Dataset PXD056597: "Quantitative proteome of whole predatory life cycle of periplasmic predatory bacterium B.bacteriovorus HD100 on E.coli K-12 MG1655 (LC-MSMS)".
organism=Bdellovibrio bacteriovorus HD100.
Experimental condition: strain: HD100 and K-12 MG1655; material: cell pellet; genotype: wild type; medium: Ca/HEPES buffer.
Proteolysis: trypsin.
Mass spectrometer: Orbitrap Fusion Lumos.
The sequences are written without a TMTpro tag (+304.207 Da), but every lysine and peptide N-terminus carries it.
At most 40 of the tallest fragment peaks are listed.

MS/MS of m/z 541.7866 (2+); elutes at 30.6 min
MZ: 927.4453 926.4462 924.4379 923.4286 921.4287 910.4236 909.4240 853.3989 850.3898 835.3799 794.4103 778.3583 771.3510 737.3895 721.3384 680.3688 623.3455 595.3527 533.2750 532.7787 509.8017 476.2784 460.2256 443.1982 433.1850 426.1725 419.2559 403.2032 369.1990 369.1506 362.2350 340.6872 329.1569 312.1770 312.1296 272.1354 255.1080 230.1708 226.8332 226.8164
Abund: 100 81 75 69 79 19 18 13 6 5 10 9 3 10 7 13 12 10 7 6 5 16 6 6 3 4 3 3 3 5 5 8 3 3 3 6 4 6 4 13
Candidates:
* GGGFGGGNR 0.99
PTMs: only the fixed ones
Elemental formula: C39[13C]7H72N14[15N]2O14
Monoisotopic mass: 1081.5589 Da
Precursor error: -0.3 ppm
Explained intensity: 19%
Species: Bdellovibrio bacteriovorus
Measured neutral mass: 1081.559 Da
Peak identities:
476.2784  b(3)
680.3688  b(5)
623.3455  b(4)
737.3895  b(6)
794.4103  b(7)
595.3527  a(4)
721.3384  y(8)
533.2750  precursor-NH3 2+
460.2256  y(5)
443.1982  y(5)-NH3
272.1354  y(2)-NH3
532.7787  precursor-H2O 2+
362.2350  b(1)
419.2559  b(2)
403.2032  y(4)
329.1569  y(3)-NH3